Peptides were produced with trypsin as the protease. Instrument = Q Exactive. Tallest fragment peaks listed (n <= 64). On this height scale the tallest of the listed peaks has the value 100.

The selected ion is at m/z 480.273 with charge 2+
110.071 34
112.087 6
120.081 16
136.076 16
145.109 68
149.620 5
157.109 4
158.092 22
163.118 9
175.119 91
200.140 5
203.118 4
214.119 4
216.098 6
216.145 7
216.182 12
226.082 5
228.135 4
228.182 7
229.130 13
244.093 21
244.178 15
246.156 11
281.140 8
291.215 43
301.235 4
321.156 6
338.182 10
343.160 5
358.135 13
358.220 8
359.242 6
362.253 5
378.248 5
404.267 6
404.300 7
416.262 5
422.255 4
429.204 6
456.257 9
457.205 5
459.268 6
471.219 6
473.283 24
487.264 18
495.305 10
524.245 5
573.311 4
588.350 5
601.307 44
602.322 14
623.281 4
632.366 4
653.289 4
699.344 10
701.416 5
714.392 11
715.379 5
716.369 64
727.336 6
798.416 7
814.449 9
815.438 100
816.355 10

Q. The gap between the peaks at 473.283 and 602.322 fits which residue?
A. Peak-to-peak difference 129.039; matches glutamate (E), residue mass 129.043.

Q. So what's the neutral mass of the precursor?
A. 958.531 Da, which is the difference m/z − 1.00728 multiplied by 2.

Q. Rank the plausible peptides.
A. {"[iTRAQ4plex]-VNENLAR": "99%"}

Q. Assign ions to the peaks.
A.
y1: 175.119
y2: 246.156
y3: 359.242
y4: 473.283
y5: 602.322
y6: 716.369
b1: 244.178
b2: 358.220
b3: 487.264
b4: 601.307
b5: 714.392
y1-H2O: 157.109
y1-NH3: 158.092
y2-NH3: 229.130
y4-NH3: 456.257
y6-NH3: 699.344
a1: 216.182
a3: 459.268
a4: 573.311
int(NL-CO): 200.140
int(NE-CO): 216.098
int(NE-H2O): 226.082
int(NL): 228.135
int(NE): 244.093
int(NEN): 358.135
int(NENL): 471.219
Imm-R-NH3: 112.087
whole tag: 145.109